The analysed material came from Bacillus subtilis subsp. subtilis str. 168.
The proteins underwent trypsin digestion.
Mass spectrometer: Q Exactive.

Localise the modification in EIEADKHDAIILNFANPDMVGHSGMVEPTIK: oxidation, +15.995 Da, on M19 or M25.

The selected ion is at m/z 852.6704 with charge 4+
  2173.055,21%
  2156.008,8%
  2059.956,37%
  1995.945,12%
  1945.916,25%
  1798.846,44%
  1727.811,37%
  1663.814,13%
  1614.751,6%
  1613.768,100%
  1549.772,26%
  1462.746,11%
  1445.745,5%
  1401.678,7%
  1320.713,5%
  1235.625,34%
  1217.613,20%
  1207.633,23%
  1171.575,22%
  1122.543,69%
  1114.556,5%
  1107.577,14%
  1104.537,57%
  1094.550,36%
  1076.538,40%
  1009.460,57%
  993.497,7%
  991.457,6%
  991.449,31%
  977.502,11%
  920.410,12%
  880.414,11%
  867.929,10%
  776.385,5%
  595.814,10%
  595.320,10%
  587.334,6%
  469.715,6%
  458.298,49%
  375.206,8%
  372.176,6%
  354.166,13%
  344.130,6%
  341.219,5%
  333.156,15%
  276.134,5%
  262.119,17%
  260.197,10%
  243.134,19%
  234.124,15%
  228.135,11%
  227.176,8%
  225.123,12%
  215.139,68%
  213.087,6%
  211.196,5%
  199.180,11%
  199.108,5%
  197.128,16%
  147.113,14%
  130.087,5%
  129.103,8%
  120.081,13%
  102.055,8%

The modification is on M25: EIEADKHDAIILNFANPDMVGHSGM[+15.9949]VEPTIK. M25 accounts for y9 at 977.502, y10 at 1114.556 and y11 at 1171.575, which M19 cannot do.

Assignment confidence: 99%
Assigned peaks: 1613.768 [y15], 1122.543 [b10], 215.139 [a2], 1104.537 [b10-H2O], 1009.460 [b9], 458.298 [y4], 1798.846 [y17], 2059.956 [y19], 1727.811 [y16], 1094.550 [a10], 1235.625 [b11], 991.449 [b9-H2O], 1549.772 [y15-CH4SO], 1945.916 [y18], 1207.633 [a11], 1171.575 [y11], 2173.055 [y20], 1217.613 [b11-H2O], 243.134 [b2], 262.119 [int(NF)], 234.124 [int(NF-CO)], 333.156 [int(NFA)], 147.113 [y1], 1107.577 [y11-CH4SO], 1663.814 [y16-CH4SO], 354.166 [b3-H2O], 120.081 [imm. F], 920.410 [b8-H2O], 225.123 [b2-H2O], 1462.746 [b13], 977.502 [y9], 199.180 [int(II-CO)], 228.135 [int(LN)], 260.197 [y2], 102.055 [a1], 375.206 [int(LNF)], 129.103 [y1-H2O], 2156.008 [y20-NH3], 227.176 [int(II)], 1401.678 [y13], 213.087 [int(PD)], 344.130 [int(PDM)], 372.176 [b3], 469.715 [b8++], 130.087 [y1-NH3], 341.219 [int(ILN)], 199.108 [int(PT)], 1114.556 [y10]